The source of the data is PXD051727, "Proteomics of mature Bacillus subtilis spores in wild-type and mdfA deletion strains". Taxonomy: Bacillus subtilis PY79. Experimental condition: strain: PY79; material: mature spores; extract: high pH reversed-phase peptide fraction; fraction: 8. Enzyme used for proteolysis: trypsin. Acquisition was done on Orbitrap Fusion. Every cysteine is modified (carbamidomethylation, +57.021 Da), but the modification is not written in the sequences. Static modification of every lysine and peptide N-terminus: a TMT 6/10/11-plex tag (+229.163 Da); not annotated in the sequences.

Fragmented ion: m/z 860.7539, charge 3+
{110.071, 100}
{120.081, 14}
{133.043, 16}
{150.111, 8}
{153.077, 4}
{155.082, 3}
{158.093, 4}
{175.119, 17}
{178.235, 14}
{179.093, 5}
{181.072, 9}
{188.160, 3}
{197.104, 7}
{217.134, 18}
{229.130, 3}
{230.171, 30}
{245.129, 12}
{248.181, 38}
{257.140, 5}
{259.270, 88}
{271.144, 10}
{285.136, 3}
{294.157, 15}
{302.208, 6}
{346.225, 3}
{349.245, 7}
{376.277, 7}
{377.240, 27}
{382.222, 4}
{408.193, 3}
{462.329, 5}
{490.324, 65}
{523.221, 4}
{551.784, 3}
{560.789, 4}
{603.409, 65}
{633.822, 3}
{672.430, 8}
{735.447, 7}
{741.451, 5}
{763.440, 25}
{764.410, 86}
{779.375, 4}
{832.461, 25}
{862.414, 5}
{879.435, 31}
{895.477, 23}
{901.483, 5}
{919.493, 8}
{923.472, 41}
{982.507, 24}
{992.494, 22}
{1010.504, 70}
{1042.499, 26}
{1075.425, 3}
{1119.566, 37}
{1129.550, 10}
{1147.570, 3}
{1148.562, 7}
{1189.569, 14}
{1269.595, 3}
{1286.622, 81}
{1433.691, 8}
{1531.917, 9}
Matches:
* FIICCSHFPFYDGGGLYAAR (99%)
PTMs: only the fixed ones; Elemental formula: C117[13C]4H171N28[15N]O30S2; Share of listed intensity explained: 74%; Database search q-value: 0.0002; Protein's organism: Bacillus subtilis; Observed mass: 2579.240 Da; Order not shown by the fragments: G13-A19
Fragment assignments:
* 110.071 = immonium H
* 120.081 = immonium F
* 133.043 = immonium C(cam)
* 158.093 = y1-NH3
* 175.119 = y1
* 217.134 = int(FP-CO)
* 229.130 = y2-NH3
* 230.171 = intact tag
* 245.129 = int(FP)
* 257.140 = int(HF-CO)
* 285.136 = int(HF)
* 349.245 = a1
* 377.240 = b1
* 408.193 = int(PFY)
* 462.329 = a2
* 490.324 = b2
* 523.221 = int(PFYD)
* 603.409 = b3
* 735.447 = a4
* 763.440 = b4
* 764.410 = y8
* 862.414 = y9-NH3
* 879.435 = y9
* 895.477 = a5
* 923.472 = b5
* 982.507 = a6
* 992.494 = b6-H2O
* 1010.504 = b6
* 1042.499 = y10
* 1119.566 = a7
* 1129.550 = b7-H2O
* 1147.570 = b7
* 1189.569 = y11
* 1269.595 = y12-NH3
* 1286.622 = y12
* 1433.691 = y13